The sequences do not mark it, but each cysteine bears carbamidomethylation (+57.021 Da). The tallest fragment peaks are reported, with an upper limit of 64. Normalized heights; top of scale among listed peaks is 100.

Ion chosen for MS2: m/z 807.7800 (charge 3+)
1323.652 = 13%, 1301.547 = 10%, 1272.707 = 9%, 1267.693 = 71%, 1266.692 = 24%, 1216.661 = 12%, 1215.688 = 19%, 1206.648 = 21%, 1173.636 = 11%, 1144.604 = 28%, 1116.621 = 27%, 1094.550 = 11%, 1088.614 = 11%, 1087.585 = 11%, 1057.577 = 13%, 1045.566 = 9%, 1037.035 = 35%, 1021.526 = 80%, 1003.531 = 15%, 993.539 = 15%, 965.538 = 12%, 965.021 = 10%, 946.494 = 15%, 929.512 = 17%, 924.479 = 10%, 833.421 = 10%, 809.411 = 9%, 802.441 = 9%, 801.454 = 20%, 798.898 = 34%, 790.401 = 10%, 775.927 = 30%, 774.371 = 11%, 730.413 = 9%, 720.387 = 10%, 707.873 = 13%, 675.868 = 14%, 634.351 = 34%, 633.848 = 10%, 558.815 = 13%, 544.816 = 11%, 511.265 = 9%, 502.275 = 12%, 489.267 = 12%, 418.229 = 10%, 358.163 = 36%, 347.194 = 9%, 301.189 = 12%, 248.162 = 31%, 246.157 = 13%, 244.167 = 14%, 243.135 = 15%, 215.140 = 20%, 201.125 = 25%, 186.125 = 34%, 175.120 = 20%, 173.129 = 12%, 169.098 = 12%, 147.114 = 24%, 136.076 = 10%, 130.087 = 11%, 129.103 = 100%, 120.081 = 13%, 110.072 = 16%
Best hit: VKAHGPGLEGGLVGKPAEFTIDTK (0.90)
Modified residues: none | Error: +4.9 ppm | Share of listed intensity explained: 38% | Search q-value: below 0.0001 | Source protein: Filamin-B (FLNB, O75369) | Protein positions: 1043-1066
Explained peaks: y1 +K (147.11), y2 +T (248.16), y8 (924.48), y9 +P (1021.53), y9²⁺ (511.27), y11 +GK (1206.65), y19²⁺ (965.02), y20²⁺ +G (993.54), b10 (946.49), b11 +G (1003.53), b11²⁺ (502.28), b12 +L (1116.62), b12²⁺ (558.82), b13 +V (1215.69), b14 +G (1272.71), b22²⁺ (1087.59), y1-H2O (129.10), y1-NH3 (130.09), imm H (110.07), imm F (120.08)

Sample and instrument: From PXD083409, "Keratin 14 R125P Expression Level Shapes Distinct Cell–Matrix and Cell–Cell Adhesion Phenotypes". organism=Homo sapiens. The sample: material: integrin adhesion complexes from keratinocytes; time: 72 h culture; extract: DTBP-crosslinked integrin adhesion complex isolation, in-gel trypsin digestion. The protein sample was treated with trypsin for digestion. MS instrument: Q Exactive HF.